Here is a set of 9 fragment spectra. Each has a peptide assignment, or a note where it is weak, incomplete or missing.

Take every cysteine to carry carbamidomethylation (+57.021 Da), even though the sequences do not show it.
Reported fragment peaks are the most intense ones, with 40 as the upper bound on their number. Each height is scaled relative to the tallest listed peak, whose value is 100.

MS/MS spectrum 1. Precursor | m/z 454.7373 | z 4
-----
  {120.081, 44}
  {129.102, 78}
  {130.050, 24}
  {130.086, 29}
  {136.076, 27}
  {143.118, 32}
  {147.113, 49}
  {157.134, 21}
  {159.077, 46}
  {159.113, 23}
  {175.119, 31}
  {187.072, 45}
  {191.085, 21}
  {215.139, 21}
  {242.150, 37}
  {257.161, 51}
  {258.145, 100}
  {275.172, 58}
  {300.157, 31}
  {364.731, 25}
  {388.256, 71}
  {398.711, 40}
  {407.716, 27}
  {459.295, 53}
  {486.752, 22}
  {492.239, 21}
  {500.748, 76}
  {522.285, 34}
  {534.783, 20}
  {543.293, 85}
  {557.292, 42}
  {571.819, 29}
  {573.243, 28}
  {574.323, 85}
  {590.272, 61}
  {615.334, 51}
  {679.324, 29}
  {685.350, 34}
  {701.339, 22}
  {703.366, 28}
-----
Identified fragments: -
Sequence: unassigned
Measured neutral mass: 1814.920 Da

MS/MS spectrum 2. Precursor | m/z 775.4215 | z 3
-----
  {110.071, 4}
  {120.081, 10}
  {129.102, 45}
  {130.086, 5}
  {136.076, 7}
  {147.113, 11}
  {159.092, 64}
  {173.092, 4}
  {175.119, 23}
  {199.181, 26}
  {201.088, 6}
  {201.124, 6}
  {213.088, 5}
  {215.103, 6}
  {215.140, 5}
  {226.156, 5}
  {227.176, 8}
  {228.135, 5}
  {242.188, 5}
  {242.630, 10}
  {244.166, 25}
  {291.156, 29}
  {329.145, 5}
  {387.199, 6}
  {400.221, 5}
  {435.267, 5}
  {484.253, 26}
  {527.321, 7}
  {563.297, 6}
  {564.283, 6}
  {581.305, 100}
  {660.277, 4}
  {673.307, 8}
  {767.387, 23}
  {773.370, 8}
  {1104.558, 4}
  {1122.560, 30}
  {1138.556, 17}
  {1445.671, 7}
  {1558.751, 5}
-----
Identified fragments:
147.11: y1 +K
244.17: y2 +P
215.10: b2 +VD
527.32: b5 +IKA
129.10: y1-H2O
130.09: y1-NH3
226.16: y2-H2O
435.27: y7-H2O^2+
159.09: imm(W)
Sequence: VDIKAPDVEGQGLDW[+15.9949]SLKIPK
Probability correct: 30%
Measured neutral mass: 2323.243 Da

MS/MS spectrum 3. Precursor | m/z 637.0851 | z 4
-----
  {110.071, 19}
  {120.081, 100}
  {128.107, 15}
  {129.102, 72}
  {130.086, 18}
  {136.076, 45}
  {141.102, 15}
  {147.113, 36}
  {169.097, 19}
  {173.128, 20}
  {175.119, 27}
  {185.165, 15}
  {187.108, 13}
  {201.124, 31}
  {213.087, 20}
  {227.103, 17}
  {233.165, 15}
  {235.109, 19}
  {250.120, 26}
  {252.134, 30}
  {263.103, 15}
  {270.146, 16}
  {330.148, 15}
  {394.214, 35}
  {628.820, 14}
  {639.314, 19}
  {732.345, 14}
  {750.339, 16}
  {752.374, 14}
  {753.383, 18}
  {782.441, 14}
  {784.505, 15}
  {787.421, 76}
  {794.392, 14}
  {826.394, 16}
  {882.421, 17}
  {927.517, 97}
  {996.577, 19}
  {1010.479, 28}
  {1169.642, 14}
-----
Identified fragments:
147.11: y1 +K
787.42: y7
394.21: y7^2+
1169.64: y11
750.34: b6
639.31: b11^2+
129.10: y1-H2O
130.09: y1-NH3
252.13: int. PAT-H2O
270.15: int. PAT
110.07: imm(H)
Sequence: [+42.0106]-AHEEQLKEAQAVPATLPELEATK
Probability correct: 30%
Measured neutral mass: 2544.311 Da

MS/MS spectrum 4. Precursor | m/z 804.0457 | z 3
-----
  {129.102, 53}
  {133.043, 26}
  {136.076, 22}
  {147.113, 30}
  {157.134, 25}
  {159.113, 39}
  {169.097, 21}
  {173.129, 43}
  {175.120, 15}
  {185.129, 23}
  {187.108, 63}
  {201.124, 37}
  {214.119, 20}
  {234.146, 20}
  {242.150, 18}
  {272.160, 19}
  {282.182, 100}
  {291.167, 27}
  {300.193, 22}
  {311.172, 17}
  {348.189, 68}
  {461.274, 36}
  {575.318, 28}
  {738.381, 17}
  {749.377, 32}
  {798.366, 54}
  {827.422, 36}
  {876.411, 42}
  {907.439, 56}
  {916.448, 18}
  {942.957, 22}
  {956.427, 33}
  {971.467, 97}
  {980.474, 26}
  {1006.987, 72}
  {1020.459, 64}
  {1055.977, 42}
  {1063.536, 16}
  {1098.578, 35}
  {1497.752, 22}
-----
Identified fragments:
147.11: y1 +K
234.15: y2 +S
291.17: y3 +G
348.19: y4 +G
461.27: y5 +L
575.32: y6 +N
738.38: y7 +Y
798.37: y15^2+
876.41: y17^2+ +GV
956.43: y18^2+ +C
1020.46: y20^2+ +GA
1055.98: y21^2+ +A
187.11: b2 +VS
300.19: b3 +L
129.10: y1-H2O
1497.75: y15-H3PO4
749.38: y15-H3PO4^2+
827.42: y17-H3PO4^2+
907.44: y18-H3PO4^2+
942.96: y19-H3PO4^2+
971.47: y20-H3PO4^2+
1006.99: y21-H3PO4^2+
1063.54: y22-H3PO4^2+
169.10: b2-H2O
282.18: b3-H2O
159.11: a2
157.13: int. LA-CO
173.13: int. SL-CO
185.13: int. LA
201.12: int. SL
214.12: int. GVG
242.15: int. LAG
272.16: int. SLA
133.04: imm(C(cam))
136.08: imm(Y)
Sequence: VSLAGACGVGGYGS[+79.9663]RSLYNLGGSK
Probability correct: 50%
Not ruled out: VSLAGACGVGGYGSRS[+79.9663]LYNLGGSK [45%]
Measured neutral mass: 2409.115 Da

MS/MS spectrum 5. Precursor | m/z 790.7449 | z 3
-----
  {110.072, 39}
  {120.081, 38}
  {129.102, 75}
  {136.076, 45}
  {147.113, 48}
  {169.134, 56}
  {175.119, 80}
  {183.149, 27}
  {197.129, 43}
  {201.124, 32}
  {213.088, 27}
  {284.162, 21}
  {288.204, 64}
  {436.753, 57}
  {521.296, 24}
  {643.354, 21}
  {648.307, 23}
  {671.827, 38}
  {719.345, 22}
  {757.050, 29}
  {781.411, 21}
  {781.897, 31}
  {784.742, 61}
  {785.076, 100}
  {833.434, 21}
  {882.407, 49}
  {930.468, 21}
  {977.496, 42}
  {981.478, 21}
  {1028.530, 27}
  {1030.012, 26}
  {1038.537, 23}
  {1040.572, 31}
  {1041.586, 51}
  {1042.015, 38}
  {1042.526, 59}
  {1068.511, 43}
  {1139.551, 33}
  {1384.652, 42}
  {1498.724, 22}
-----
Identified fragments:
175.12: y1 +R
288.20: y2 +L
436.75: y7^2+
930.47: y16^2+
1030.01: y18^2+ +AQ
1038.54: b9
1498.72: b13
977.50: b17^2+
1042.02: b18^2+ +E
784.74: precursor-H2O^3+
785.08: precursor-NH3^3+
120.08: imm(F)
1042.53: b18^2+ 13C
Sequence: [+42.0106]-LRAQAEAQQPTFDALRDELR
Probability correct: 25%
Measured neutral mass: 2369.213 Da

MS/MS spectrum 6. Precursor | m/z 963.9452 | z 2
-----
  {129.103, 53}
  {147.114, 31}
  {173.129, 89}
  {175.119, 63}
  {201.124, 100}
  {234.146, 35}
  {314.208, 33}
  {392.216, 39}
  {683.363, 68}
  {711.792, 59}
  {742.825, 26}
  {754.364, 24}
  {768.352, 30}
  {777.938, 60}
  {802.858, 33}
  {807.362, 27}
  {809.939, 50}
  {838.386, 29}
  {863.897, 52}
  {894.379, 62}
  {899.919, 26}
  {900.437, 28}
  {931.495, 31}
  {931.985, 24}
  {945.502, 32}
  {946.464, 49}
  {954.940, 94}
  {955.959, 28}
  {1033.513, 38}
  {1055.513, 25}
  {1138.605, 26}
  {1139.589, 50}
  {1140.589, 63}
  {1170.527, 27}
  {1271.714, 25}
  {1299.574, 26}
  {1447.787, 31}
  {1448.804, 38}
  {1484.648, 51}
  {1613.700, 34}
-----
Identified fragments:
147.11: y1 +K
234.15: y2 +S
392.22: y4 +SA
1033.51: y9
1170.53: y10 +D[+21.9819]
1299.57: y11 +E
1484.65: y13 +GQ
742.83: y13^2+
1613.70: y14 +E
807.36: y14^2+
863.90: y15^2+ +L
201.12: b2 +SL
314.21: b3 +L
894.38: b8
711.79: b12^2+
768.35: b13^2+ +L
129.10: y1-H2O
802.86: b14-H2O^2+
838.39: b15-H2O^2+
173.13: a2
954.94: precursor-H2O^2+
Sequence: SLLEGQEDHYNNLSASK, carrying a sodium ion in place of a proton (+21.982 Da) at an undetermined site
Probability correct: 90%
Measured neutral mass: 1925.876 Da

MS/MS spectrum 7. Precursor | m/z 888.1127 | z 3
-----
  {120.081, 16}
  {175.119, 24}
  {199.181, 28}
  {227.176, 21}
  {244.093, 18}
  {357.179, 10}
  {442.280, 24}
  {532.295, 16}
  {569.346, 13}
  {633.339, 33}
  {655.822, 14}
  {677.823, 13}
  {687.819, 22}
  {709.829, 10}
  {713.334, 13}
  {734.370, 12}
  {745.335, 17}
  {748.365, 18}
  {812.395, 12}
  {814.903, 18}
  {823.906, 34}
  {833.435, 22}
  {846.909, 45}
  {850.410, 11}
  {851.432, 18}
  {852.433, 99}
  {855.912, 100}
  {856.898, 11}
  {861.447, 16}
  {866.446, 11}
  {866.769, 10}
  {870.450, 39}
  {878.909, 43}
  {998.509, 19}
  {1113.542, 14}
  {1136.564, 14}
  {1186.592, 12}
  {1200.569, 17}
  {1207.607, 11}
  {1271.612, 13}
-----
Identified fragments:
175.12: y1 +R
687.82: y11^2+
745.34: y12^2+ +D
227.18: b2 +LL
655.82: y11-CH4SO^2+
713.33: y12-CH4SO^2+
199.18: a2
866.45: precursor-CH4SO^3+
120.08: imm(F)
Sequence: LLFNDVQTLKDGRHPQGEQM[+15.9949]YR isolated at M+1
Probability correct: 50%
Measured neutral mass: 2661.316 Da (M+1 peak)

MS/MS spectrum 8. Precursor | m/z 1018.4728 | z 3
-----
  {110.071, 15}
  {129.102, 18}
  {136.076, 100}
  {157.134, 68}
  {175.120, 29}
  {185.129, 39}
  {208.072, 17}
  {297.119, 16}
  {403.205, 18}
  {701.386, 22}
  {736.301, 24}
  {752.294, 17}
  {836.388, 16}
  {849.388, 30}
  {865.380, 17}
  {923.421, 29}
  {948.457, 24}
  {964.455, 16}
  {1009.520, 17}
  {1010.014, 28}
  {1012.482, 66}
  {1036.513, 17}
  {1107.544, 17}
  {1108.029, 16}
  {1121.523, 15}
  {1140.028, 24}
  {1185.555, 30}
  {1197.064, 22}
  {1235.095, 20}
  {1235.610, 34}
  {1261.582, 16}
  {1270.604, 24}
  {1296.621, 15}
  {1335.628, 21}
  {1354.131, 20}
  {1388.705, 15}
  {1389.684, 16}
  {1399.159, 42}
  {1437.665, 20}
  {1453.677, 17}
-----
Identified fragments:
175.12: y1 +R
836.39: y7
923.42: y8 +S
1036.51: y9 +L
1107.54: y10 +A
1235.61: y11 +Q
1121.52: y21^2+
1185.56: y22^2+ +Q
1235.10: y23^2+ +V
1270.60: y24^2+ +A
1399.16: y27^2+ +GAE
1261.58: y24-H2O^2+
297.12: b3-NH3
1012.48: precursor-H2O^3+
Sequence: QQGAEAVQAQQLAEGASEQALSAQEGFER + a sodium ion in place of a proton (+21.982 Da) (site open)
Probability correct: 40%
Measured neutral mass: 3052.397 Da

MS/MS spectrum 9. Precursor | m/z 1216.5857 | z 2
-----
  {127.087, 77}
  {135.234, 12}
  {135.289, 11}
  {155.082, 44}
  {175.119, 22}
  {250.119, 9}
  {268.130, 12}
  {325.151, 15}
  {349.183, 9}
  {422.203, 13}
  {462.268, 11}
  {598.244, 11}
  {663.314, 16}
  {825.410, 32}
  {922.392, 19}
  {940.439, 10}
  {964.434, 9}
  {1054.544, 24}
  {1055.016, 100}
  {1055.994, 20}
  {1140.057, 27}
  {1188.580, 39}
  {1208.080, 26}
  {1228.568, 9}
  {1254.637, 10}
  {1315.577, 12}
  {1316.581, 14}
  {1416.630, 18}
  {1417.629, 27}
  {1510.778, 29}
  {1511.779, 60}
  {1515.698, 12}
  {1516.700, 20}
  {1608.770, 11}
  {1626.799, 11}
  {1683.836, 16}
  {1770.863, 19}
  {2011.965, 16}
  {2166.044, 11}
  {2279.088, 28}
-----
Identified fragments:
175.12: y1 +R
349.18: y3 +SS
462.27: y4 +L
825.41: y7 +YAE
940.44: y8 +D
1510.78: y14
155.08: b2 +GP
268.13: b3 +P[+15.9949]
325.15: b4 +G
422.20: b5 +P
663.31: b8 +P[+15.9949]GA
922.39: b11 +SGD
1608.77: y15-NH3
250.12: b3-H2O
127.09: a2
1208.08: precursor-NH3^2+
Sequence: GPP[+15.9949]GPP[+15.9949]GASGDGSLLSLDYAELSSR
Probability correct: 40%
Measured neutral mass: 2431.157 Da

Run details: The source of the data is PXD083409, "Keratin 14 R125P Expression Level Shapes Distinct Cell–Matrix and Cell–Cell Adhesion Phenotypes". The sample comes from Homo sapiens. The sample: material: integrin adhesion complexes from keratinocytes; time: 72 h culture; extract: DTBP-crosslinked integrin adhesion complex isolation, in-gel trypsin digestion. Cleavage enzyme: trypsin. Acquisition instrument: Q Exactive HF.